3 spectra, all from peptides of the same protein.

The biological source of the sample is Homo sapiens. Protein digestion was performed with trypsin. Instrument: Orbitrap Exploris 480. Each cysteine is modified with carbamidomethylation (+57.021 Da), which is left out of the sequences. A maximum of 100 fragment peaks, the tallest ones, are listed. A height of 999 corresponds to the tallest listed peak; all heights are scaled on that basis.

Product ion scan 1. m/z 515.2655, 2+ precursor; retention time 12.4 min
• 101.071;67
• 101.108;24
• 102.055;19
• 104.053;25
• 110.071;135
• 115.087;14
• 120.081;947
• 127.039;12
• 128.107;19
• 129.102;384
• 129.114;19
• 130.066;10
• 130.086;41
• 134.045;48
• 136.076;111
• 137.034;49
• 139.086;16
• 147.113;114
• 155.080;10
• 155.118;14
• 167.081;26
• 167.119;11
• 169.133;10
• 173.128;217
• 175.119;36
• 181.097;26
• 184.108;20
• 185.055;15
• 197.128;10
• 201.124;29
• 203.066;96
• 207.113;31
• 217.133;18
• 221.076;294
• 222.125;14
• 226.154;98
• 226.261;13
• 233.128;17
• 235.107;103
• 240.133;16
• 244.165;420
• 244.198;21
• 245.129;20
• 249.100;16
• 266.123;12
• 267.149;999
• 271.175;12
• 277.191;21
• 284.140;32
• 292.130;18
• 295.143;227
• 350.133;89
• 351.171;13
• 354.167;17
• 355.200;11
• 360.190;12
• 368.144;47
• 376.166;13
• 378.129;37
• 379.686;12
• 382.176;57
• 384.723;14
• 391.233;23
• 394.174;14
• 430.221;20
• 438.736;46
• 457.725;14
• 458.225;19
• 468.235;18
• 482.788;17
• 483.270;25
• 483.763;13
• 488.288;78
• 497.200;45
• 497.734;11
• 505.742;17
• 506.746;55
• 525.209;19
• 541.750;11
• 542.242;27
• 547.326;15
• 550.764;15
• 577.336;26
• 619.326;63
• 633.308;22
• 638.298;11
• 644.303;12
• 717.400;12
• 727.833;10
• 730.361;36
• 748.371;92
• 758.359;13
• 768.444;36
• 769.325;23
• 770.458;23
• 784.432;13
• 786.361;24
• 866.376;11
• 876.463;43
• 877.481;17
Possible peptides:
1) H[Oxidation]KEMPFPK: probable, 90%
Explained peaks: 101.11 [immonium K], 102.06 [immonium E], 104.05 [immonium M], 110.07 [immonium H], 120.08 [immonium F], 129.10 [y1-H2O], 130.09 [y1-NH3], 147.11 [y1], 226.15 [y2-H2O], 244.17 [y2], 391.23 [y3], 394.17 [b3-NH3], 430.22 [y7-NH3^2], 438.74 [y7^2], 488.29 [y4], 506.75 [prec-NH3^2], 525.21 [b4-NH3], 542.24 [b4], 619.33 [y5], 730.36 [y6-H2O], 748.37 [y6], 786.36 [b6], 876.46 [y7]

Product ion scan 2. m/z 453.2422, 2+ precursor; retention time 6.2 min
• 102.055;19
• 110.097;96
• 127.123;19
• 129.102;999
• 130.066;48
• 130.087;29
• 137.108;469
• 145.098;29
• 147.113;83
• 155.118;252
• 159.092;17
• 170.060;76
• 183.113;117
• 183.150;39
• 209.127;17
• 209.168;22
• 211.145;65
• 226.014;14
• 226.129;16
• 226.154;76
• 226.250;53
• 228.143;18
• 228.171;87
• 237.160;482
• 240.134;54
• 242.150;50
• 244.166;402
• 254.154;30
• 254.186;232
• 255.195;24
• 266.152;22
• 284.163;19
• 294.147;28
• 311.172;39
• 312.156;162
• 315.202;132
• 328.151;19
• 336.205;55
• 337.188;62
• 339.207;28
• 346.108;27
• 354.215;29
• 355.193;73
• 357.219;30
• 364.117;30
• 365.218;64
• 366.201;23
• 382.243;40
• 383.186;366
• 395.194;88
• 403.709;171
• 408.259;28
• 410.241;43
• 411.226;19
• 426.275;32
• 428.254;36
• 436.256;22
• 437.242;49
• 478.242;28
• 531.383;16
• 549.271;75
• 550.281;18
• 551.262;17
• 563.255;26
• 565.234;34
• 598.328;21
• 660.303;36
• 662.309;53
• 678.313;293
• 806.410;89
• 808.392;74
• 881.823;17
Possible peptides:
1) VKEAM[Dioxidation]APK: probable, 90%
Explained peaks: 102.06 [immonium E], 129.10 [y1-H2O], 130.09 [y1-NH3], 147.11 [y1], 211.15 [b2-NH3], 226.15 [y2-H2O], 228.17 [b2], 244.17 [y2], 315.20 [y3], 339.21 [b3-H2O], 346.11 [int EAM[Dioxidation]-H2O], 357.22 [b3], 364.12 [int EAM[Dioxidation]], 395.19 [y7-NH3^2], 403.71 [y7^2], 410.24 [b4-H2O], 411.23 [b4-NH3], 428.25 [b4], 478.24 [y4], 549.27 [y5], 660.30 [y6-H2O], 662.31 [b6], 678.31 [y6], 806.41 [y7]

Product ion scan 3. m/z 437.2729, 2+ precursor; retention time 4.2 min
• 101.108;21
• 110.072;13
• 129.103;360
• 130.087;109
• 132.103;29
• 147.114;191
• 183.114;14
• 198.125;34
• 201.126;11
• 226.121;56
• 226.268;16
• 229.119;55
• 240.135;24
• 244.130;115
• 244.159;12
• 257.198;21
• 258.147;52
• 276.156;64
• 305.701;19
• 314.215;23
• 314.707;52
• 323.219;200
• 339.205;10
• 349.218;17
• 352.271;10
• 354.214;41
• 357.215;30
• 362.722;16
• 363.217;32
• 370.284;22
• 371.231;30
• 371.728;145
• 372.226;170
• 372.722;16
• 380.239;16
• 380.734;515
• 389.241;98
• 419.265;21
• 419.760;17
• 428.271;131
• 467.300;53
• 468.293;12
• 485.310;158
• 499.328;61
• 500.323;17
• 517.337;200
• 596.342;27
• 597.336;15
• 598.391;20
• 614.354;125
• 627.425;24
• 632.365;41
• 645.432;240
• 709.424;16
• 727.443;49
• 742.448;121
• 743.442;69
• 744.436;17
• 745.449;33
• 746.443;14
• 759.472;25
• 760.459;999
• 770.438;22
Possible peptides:
1) IN[Deamidated]KKIEK: confident, 99%
Explained peaks: 101.11 [immonium K], 129.10 [y1-H2O], 130.09 [y1-NH3], 147.11 [y1], 201.13 [a2], 229.12 [b2], 244.13 [int N[Deamidated]K], 257.20 [int KK], 258.15 [y2-H2O], 276.16 [y2], 314.22 [y5-H2O^2], 314.71 [y5-NH3^2], 323.22 [y5^2], 339.21 [b3-H2O], 357.22 [b3], 370.28 [int KKI], 371.23 [y3-H2O], 371.73 [y6-H2O^2], 372.23 [int N[Deamidated]KK], 380.73 [y6^2], 389.24 [y3], 428.27 [prec-H2O^2], 467.30 [b4-H2O], 485.31 [b4], 499.33 [y4-H2O], 517.34 [y4], 598.39 [b5], 627.43 [y5-H2O], 645.43 [y5], 709.42 [b6-H2O], 727.44 [b6], 742.45 [y6-H2O], 760.46 [y6]

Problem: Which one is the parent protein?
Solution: Beta-casein (CSN2, P02666, Bos taurus).

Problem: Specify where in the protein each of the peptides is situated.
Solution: INKKIEK (41-47), VKEAMAPK (113-120), HKEMPFPK (121-128).

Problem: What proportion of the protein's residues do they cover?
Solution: Covered residues: 23/224 (10%).